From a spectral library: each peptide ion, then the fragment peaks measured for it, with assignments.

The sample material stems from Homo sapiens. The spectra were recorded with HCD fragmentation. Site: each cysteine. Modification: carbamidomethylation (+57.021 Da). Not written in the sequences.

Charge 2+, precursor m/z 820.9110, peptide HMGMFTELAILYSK
120.0810 <75>(F immonium)  129.1024 <171>(y1-H2O)  130.0864 <56>(y1-NH3)
136.0757 <207>(Y immonium)  138.0662 <53>  147.1128 <170>(y1)
193.1085 <688>  216.1344 <98>(y2-H2O)  234.1449 <459>(y2)
241.1117 <228>(a2)  243.1080 <54>  269.1065 <1000>(b2)
291.6771 <192>  308.1178 <102>(b3-H2O)  326.1277 <146>(b3)
381.1697 <56>  397.2079 <448>(y3)  417.1771 <98>
429.1722 <69>(a4)  431.1915 <91>  457.1690 <166>(b4)
474.2092 <150>(b8²⁺)  509.7273 <232>(b9²⁺)  510.2935 <375>(y4)
530.2627 <96>  566.2686 <68>(b10²⁺)  582.3462 <293>
604.2360 <93>(b5)  623.3795 <163>(y5)  652.3442 <79>
676.3924 <62>  694.4167 <143>(y6)  750.3531 <142>
791.4232 <62>  807.5018 <81>(y7)  811.9067 <139>(precursor-H2O²⁺)
834.3273 <202>(b7)  862.4622 <59>  863.4341 <132>
881.3910 <62>  919.4865 <295>  936.5418 <84>(y8)
947.4067 <213>(b8)  948.4938 <122>  949.5170 <100>
974.5078 <57>  990.4490 <54>(a9)  1000.4428 <52>(b9-H2O)
1012.5319 <64>  1018.4489 <544>(b9)  1032.5625 <85>
1037.5953 <159>(y9)  1061.5907 <104>  1062.5801 <66>
1103.5468 <72>  1130.5948 <101>  1131.5323 <479>(b10)
1184.6582 <201>(y10)  1243.6804 <117>  1244.6195 <350>(b11)
1315.6921 <60>(y11)  1372.7180 <559>(y12)  1407.6750 <71>(b12)
1503.7572 <190>(y13)
Chance of being right: 99%

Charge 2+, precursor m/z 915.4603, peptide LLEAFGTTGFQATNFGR
129.1026 <22>  171.1131 <42>  175.1194 <66>(y1)
199.1805 <356>(a2)  201.0871 <78>(internal EA)  219.1127 <46>(internal AF)
227.1754 <390>(b2)  232.1406 <105>(y2)  242.1496 <80>
243.1341 <91>(internal LE)  314.1719 <141>(internal LEA)  329.2227 <36>
332.1971 <49>  348.1549 <60>(internal EAF)  356.2179 <259>(b3)
360.1572 <38>  375.2044 <39>  379.2091 <60>(y3)
427.2553 <164>(b4)  433.2466 <35>  438.2346 <35>
458.2650 <38>  461.2394 <67>(internal LEAF)  488.2169 <42>
493.2489 <113>(y4)  527.3543 <56>  529.3044 <66>
546.3298 <64>(a5)  574.3246 <34>(b5)  594.2997 <150>(y5)
619.7958 <35>(y12-H2O²⁺)  650.3163 <59>  665.3329 <180>(y6)
666.3444 <35>  693.3419 <38>  712.3990 <22>
776.3655 <36>(y7-NH3)  793.3942 <182>(y7)  845.4858 <41>
940.4611 <172>(y8)  946.5304 <38>  951.4338 <50>
980.4681 <36>  997.4830 <507>(y9)  1003.5520 <174>
1021.4756 <44>  1098.5339 <423>(y10)  1102.6167 <43>
1147.6718 <22>  1186.5533 <34>  1189.6554 <87>
1199.5796 <303>(y11)  1238.5902 <92>(y12-H2O)  1256.6007 <1000>(y12)
1260.6930 <85>  1359.7006 <43>  1382.6799 <34>
1383.7053 <32>  1385.6572 <50>(y13-H2O)  1386.6755 <54>
1403.6737 <457>(y13)  1474.7063 <217>(y14)  1585.7422 <41>(y15-H2O)
1603.7455 <141>(y15)
Chance of being right: 99%

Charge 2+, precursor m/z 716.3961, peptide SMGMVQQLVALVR
110.0717 <48>  113.0714 <62>  120.0812 <52>
129.1026 <48>  133.0865 <267>  136.0761 <75>
142.0981 <28>  143.0822 <334>  158.0924 <27>(y1-NH3)
161.0748 <48>(internal MG-CO)  175.1196 <497>(y1)  177.1126 <82>
185.1290 <25>(internal AL)  185.1655 <60>(internal LV-CO)  189.0698 <121>(internal MG)
191.0854 <219>(a2)  207.1135 <49>  213.1609 <52>(internal LV)
219.0805 <236>(b2)  228.1350 <110>(internal VQ)  229.1006 <44>
239.1145 <62>  240.0987 <78>  242.1505 <53>(internal QL)
257.0965 <68>  257.1261 <46>(internal QQ)  257.1613 <111>(y2-NH3)
258.0919 <65>(b3-H2O)  274.1884 <183>(y2)  276.1021 <858>(b3)
284.1982 <128>(internal LVA)  288.1387 <51>(internal GMV)  320.1113 <46>(internal MGM)
325.1891 <28>  330.1495 <73>  331.1447 <291>
353.1820 <92>  356.1940 <29>(internal VQQ)  370.2468 <47>(y3-NH3)
379.1480 <71>(a4)  387.2728 <208>(y3)  389.1319 <82>(b4-H2O)
407.1440 <119>(b4)  424.2585 <54>  430.2164 <83>
441.2890 <30>  452.2517 <63>  454.7885 <88>
458.3104 <649>(y4)  461.1918 <25>  506.2126 <56>(b5)
523.2885 <25>  557.3787 <719>(y5)  586.3696 <48>
670.4633 <648>(y6)  780.5131 <49>  781.4965 <169>(y7-NH3)
798.5226 <758>(y7)  908.5727 <69>  909.5581 <223>(y8-NH3)
926.5808 <1000>(y8)  1025.6500 <534>(y9)  1156.7019 <44>(y10)
1213.7157 <213>(y11)
Chance of being right: 99%

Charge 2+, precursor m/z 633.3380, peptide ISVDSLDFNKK
120.0812 <130>(F immonium)  129.1025 <563>(y1-H2O)  147.1128 <168>(y1)
159.1130 <459>(internal SV-CO)  173.1287 <557>(a2)  175.1183 <85>
183.1131 <161>(b2-H2O)  187.1080 <225>(internal SV)  201.1237 <588>(b2)
203.0653 <86>(internal DS)  209.0924 <147>  226.1187 <614>
235.1080 <387>(internal DF-CO)  243.1454 <393>(internal NK)  257.1972 <138>(y2-H2O)
262.1184 <119>(internal FN)  263.1025 <300>(internal DF)  272.1709 <99>
275.2077 <162>(y2)  282.1811 <211>(b3-H2O)  298.1389 <116>(internal DSL-H2O)
302.1353 <240>(internal SVD)  316.1494 <94>(internal DSL)  328.1651 <85>
359.1348 <164>  372.2270 <224>(y3-NH3)  373.1864 <155>
376.1606 <334>  377.1441 <212>(internal DFN)  389.2506 <203>(y3)
390.2109 <102>(internal FNK)  391.1983 <133>  426.2320 <113>(y7²⁺)
431.1772 <122>(internal DSLD)  442.2094 <187>  459.2336 <143>
470.2025 <104>  483.7495 <225>(y8²⁺)  487.2310 <385>
488.2156 <284>  505.2390 <130>(internal DFNK)  506.2268 <162>
519.2933 <392>(y4-NH3)  529.2738 <86>  533.2870 <194>(y9²⁺)
536.3196 <618>(y4)  571.2859 <135>  576.8001 <329>(y10²⁺)
577.3093 <174>  588.3115 <104>  598.3016 <141>
599.2778 <131>  615.3240 <149>  616.3107 <431>
617.2994 <109>  651.3469 <477>(y5)  764.4348 <291>(y6)
834.4412 <85>(y7-NH3)  851.4636 <723>(y7)  948.4782 <137>(y8-H2O)
949.4701 <217>(y8-NH3)  966.4907 <1000>(y8)  1065.5574 <410>(y9)
1152.5889 <389>(y10)
Chance of being right: 99%